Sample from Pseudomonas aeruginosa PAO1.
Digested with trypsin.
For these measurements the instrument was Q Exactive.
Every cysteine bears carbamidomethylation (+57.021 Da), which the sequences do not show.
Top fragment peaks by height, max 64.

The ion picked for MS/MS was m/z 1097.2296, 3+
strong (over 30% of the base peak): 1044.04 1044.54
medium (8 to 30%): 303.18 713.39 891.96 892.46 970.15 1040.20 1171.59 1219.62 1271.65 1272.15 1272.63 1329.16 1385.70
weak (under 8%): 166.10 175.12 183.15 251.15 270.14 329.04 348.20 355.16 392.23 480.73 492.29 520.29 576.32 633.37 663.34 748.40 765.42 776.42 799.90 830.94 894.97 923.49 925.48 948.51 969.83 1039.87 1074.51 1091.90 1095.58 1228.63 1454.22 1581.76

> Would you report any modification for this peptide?
None to report.

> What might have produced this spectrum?
TAPLHLDSLFPSLDAIPEQYRPDAPIEQR (confidence 0.99)

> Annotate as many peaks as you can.
175.12 = y_1, 270.14 = b_3, 303.18 = y_2, 348.20 = y_6-H2O++, 355.16 = int PEQ, 492.29 = a_5, 520.29 = b_5, 633.37 = b_6, 663.34 = int PLHLDS, 713.39 = y_6, 748.40 = b_7, 799.90 = y_13++, 891.96 = y_15++, 892.46 = y_15++ M+1, 894.97 = b_17++, 925.48 = y_8, 948.51 = b_9, 1039.87 = y_27+++, 1040.20 = y_27+++ M+1, 1095.58 = b_10, 1171.59 = y_20++, 1219.62 = y_21-NH3++, 1271.65 = y_22++, 1272.15 = y_22++ M+1, 1329.16 = y_23++, 1385.70 = y_24++, 1454.22 = y_25++, 1581.76 = y_13-NH3